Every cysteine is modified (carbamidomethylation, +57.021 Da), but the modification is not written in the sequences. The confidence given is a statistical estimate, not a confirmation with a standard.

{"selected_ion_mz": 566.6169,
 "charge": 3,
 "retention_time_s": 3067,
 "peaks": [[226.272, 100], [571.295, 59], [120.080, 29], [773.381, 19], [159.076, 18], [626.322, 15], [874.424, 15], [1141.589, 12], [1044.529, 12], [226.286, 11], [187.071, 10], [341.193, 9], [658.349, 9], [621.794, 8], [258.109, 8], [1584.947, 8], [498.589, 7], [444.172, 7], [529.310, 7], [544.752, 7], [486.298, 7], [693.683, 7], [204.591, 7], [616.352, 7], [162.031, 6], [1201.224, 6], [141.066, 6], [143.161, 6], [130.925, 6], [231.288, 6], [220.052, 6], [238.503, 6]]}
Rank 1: GEQELPGLTDEEKPR
Assignment confidence: near certain, 99%
Mods: none
Formula: C71H116N20O28
Precursor mass error: +1.2 ppm
Share of listed intensity explained: 38%
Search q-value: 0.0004
Organism: Chlamydomonas reinhardtii
Neutral mass: 1696.829 Da
Order not shown by the fragments: G1-E2, Q3-E4, G7-L8, E12-R15
Peak annotations:
159.076,a2
187.071,b2
444.172,b4
529.310,y4
571.295,y10^2+
658.349,y5
773.381,y6
874.424,y7
1044.529,y9
1141.589,y10

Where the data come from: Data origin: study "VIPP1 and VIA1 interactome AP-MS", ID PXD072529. Organisms in this study: Synechocystis sp. PCC 6803 and Chlamydomonas reinhardtii. Recorded for this sample: extract: co-immunoprecipitation eluate, in-gel trypsin digest. Digestion: trypsin. MS/MS fragmentation: HCD.